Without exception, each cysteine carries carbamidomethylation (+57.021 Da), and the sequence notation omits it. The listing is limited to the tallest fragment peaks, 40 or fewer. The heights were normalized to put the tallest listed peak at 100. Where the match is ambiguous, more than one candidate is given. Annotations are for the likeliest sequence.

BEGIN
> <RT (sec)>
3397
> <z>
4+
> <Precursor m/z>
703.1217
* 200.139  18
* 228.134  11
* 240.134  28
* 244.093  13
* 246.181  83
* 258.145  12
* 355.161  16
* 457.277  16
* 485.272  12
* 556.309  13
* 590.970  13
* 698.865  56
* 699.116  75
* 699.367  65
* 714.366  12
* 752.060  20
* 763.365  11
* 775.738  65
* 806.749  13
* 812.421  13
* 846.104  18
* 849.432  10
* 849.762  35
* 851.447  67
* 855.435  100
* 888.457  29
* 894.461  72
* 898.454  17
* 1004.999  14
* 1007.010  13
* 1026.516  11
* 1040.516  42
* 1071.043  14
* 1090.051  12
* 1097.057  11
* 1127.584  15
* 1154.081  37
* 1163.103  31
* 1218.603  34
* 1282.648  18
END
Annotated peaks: [(246.181, "y2 +VK"), (1040.516, "y9"), (590.970, "y15^3+"), (1007.010, "y17^2+ +LE"), (1071.043, "y18^2+ +Q"), (714.366, "y18^3+"), (1127.584, "y19^2+ +L"), (752.060, "y19^3+"), (1163.103, "y20^2+ +A"), (775.738, "y20^3+"), (851.447, "y22^3+ +NI"), (894.461, "y23^3+ +E"), (258.145, "b2 +KE"), (485.272, "b4 +NI"), (556.309, "b5 +A"), (812.421, "b21^3+"), (1282.648, "b22^2+ +E"), (855.435, "b22^3+"), (888.457, "b23^3+ +V"), (240.134, "b2-H2O"), (355.161, "b3-NH3"), (457.277, "a4"), (698.865, "p-NH3^4+"), (200.139, "int. NI-CO"), (228.134, "int. NI"), (244.093, "int. EN"), (699.116, "p-NH3^4+ isotope"), (699.367, "p-NH3^4+ 2nd isotope")]
Best candidate: KENIALQLEAAFRERAMNVYSEVK, probability 90%
Modifications: none; Elemental formula: C123H201N35O38S; Cleavages seen: 11 of 23; Species: Drosophila melanogaster; Residues the ladder does not order: N3-I4, L8-E9, A10-R15, A16-S21

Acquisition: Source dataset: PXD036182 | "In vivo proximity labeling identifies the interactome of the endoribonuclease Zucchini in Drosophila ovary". Taxonomy: Drosophila melanogaster. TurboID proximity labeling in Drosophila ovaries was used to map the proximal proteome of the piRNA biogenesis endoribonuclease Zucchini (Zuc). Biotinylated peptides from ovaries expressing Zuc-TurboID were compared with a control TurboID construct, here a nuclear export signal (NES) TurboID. Recorded for this sample: material: ovary; genotype: transgenic Zucchini-TurboID; treatment: bait: Zucchini-TurboID; extract: streptavidin-enriched biotinylated peptides. Protease: trypsin. Precursors were fragmented using HCD; instrument: Orbitrap Eclipse.